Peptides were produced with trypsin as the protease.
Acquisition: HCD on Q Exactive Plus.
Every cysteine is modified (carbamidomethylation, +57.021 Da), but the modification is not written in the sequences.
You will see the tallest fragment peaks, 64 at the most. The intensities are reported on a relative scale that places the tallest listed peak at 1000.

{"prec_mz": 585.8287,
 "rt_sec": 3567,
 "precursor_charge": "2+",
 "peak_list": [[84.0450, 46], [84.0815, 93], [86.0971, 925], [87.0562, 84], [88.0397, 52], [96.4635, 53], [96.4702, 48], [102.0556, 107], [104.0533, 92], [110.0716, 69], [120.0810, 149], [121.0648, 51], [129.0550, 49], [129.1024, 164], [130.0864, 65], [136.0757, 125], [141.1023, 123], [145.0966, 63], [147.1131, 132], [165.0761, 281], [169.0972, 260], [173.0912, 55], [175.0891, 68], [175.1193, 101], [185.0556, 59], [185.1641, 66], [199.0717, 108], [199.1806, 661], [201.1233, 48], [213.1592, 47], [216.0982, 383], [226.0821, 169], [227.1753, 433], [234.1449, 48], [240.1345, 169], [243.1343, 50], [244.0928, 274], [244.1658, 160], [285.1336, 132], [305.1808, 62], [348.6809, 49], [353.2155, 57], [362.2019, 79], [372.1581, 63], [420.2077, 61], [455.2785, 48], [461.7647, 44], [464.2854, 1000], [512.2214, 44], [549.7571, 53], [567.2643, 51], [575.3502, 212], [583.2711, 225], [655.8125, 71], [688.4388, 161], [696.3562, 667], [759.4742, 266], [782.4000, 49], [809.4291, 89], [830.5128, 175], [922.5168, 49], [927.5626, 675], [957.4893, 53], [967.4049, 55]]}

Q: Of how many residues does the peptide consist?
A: 11 residues long.

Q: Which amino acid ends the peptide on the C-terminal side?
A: R, that is, arginine.

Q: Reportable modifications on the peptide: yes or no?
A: None.

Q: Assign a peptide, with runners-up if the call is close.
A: NEPAALTTVVR
Posterior probability: 99%

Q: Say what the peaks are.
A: 175.1193 y1; 575.3502 y5; 688.4388 y6; 759.4742 y7; 830.5128 y8; 927.5626 y9; 464.2854 y9²⁺; 244.0928 b2; 455.2785 y9-H2O²⁺; 226.0821 b2-H2O; 87.0562 a1; 216.0982 a2; 141.1023 internal PA-CO; 169.0972 internal PA; 201.1233 internal TV; 240.1345 internal PAA; 84.0450 immonium E-H2O; 86.0971 immonium L/I; 102.0556 immonium E

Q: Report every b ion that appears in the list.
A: b2.